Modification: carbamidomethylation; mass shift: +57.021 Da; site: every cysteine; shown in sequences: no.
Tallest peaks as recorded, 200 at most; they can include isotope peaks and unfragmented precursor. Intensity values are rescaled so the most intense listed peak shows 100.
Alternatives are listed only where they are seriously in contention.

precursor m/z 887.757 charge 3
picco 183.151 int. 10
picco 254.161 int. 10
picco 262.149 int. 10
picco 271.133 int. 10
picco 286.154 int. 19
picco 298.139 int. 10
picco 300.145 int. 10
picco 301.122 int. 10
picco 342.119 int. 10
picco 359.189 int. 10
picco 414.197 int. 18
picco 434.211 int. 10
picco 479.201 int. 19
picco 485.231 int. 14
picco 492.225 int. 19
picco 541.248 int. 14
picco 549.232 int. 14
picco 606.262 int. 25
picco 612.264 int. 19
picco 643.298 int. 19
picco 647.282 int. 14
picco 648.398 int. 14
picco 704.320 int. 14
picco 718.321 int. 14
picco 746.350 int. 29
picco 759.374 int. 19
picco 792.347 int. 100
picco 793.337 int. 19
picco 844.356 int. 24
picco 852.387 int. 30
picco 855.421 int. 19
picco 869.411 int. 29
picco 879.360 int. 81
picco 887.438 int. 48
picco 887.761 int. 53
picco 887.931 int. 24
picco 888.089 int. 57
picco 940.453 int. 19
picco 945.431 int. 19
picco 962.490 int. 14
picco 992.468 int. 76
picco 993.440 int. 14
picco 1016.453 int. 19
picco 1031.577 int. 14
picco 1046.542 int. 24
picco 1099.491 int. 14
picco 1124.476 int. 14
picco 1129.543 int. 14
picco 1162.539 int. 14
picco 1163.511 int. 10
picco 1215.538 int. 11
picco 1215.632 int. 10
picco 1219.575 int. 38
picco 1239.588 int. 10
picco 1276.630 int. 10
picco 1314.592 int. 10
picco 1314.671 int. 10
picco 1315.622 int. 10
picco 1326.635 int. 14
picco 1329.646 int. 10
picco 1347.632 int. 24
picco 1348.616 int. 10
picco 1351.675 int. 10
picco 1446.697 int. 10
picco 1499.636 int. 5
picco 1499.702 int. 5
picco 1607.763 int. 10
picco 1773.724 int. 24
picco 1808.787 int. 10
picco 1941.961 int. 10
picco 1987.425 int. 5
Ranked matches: {"GVNPDEAVAYGAAVQGGILSGEGGDETK": "strong"}
Mods: none
Chemical formula: C112H177N31O44
Explained intensity: 36%
Backbone bonds with an ion: 13 of 27
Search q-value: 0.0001
Stretches of unproven order: G1-E6, A7-V8, A9-Y10, G11-A12, G17-I18, G21-E22, D25-K28
Explained peaks:
* 359.189 = y3-H2O
* 492.225 = y4
* 606.262 = y6
* 612.264 = b6
* 759.374 = y16^2
* 792.347 = y8
* 879.360 = y9
* 940.453 = y20^2
* 992.468 = y10
* 1016.453 = b10
* 1162.539 = y12
* 1215.538 = b13
* 1219.575 = y13
* 1329.646 = y14-H2O
* 1347.632 = y14
* 1446.697 = y15
* 1499.702 = b16

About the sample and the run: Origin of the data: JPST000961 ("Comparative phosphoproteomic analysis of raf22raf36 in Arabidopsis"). The material is from Arabidopsis thaliana. The protease used was trypsin. The instrument used was TripleTOF 5600.